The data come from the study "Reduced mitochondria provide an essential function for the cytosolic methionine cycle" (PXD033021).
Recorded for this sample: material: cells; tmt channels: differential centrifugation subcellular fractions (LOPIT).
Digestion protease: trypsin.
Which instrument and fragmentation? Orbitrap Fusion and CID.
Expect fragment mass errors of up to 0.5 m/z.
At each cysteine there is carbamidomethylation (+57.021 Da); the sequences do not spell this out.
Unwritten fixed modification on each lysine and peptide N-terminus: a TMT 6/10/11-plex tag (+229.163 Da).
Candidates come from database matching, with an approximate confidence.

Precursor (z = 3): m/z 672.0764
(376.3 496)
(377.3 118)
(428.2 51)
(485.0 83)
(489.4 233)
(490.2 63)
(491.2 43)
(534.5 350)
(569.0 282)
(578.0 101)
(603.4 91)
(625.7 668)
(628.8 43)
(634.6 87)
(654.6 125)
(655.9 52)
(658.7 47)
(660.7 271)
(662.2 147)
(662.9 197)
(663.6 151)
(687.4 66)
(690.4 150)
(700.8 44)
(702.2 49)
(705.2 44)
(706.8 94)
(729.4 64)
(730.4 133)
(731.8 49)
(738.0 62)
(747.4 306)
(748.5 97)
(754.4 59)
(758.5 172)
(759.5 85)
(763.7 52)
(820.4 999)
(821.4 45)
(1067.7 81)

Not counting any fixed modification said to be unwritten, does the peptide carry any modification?
No, there is none to report.

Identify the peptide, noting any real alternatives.
NFPVAPLVSLGSNIK
Probability: 0.99
Alternatives: none found

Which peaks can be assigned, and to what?
376.3 (y1); 377.3 (y1 isotope); 428.2 (b6^2+); 485.0 (b7^2+); 489.4 (y2); 490.2 (y2 isotope); 534.5 (b8^2+); 569.0 (b9-18^2+); 578.0 (b9^2+); 603.4 (y3); 625.7 (b10-18^2+); 628.8 (y10^2+); 634.6 (b10^2+); 662.9 (b11^2+); 687.4 (b4); 690.4 (y4); 706.8 (b12^2+); 729.4 (y5-18); 730.4 (y5-17 or a5); 747.4 (y5); 748.5 (y5 isotope); 754.4 (b13-18^2+); 758.5 (b5); 759.5 (b5 isotope); 763.7 (b13^2+); 820.4 (b14^2+); 1067.7 (b8)

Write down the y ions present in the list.
y1, y2, y3, y4, y5 and y10.

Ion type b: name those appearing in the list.
b4, b5, b6, b7, b8, b9, b10, b11, b12, b13 and b14.